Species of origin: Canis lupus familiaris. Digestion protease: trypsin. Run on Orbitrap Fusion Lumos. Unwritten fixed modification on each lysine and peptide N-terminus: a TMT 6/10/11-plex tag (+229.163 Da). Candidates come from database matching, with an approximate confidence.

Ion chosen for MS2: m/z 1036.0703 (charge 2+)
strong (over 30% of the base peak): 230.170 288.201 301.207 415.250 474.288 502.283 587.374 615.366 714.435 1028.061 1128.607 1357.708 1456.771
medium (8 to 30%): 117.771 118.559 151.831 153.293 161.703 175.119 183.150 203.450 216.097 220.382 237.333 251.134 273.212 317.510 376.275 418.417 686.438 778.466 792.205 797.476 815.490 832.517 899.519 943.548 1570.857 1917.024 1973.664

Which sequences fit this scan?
{"ANSLVTQPISQSQAEIR": "99%"}

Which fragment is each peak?
175.12 (y1) | 216.10 (internal-SQ) | 230.17 (tag ion) | 273.21 (a1) | 288.20 (y2) | 301.21 (b1) | 415.25 (b2) | 474.29 (a3) | 502.28 (b3) | 587.37 (a4) | 615.37 (b4) | 686.44 (a5) | 714.44 (b5) | 797.48 (b6-H2O) | 815.49 (b6) | 943.55 (b7) | 1128.61 (y10) | 1357.71 (y12) | 1456.77 (y13)

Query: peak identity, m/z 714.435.
Peak m/z 714.435 -> b5: the first 5 residues (ANSLV), charge 1+.

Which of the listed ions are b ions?
b1, b2, b3, b4, b5, b6 and b7.

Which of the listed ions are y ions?
y1, y2, y10, y12 and y13.